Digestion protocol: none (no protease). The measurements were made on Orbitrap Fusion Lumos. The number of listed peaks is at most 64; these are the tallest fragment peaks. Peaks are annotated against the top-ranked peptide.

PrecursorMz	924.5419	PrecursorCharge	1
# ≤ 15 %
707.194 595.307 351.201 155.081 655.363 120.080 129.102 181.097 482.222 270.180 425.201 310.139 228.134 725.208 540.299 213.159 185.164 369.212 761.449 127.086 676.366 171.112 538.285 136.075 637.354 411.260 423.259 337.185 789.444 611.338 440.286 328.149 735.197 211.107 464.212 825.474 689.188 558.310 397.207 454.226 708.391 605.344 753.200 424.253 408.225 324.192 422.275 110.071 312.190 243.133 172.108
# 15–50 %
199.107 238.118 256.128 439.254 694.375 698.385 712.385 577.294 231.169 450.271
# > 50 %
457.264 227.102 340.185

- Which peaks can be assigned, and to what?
  231.17 = y2, 457.26 = y4, 558.31 = y5, 655.36 = y6, 712.39 = y7, 825.47 = y8, 213.16 = b2, 270.18 = b3, 694.38 = b7, 439.25 = y4-H2O, 540.30 = y5-H2O, 637.35 = y6-H2O, 450.27 = b5-H2O, 676.37 = b7-H2O, 789.44 = b8-H2O, 185.16 = a2, 238.12 = int GPT-H2O, 256.13 = int GPT, 310.14 = int TPE-H2O, 328.15 = int TPE, 340.19 = int PEL, 369.21 = int LGPT, 425.20 = int PTPE, 538.29 = int PTPEL

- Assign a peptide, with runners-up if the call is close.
  VLGPTPELV (prob. 0.99)

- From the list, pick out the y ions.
  y2, y4, y5, y6, y7 and y8.

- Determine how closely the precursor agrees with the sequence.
  Error in ppm: +2.0 (calculated m/z 924.5401).

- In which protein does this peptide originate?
  Probable maltase-glucoamylase 2 (MGAM2, Q2M2H8, Homo sapiens), residues 1173 to 1181.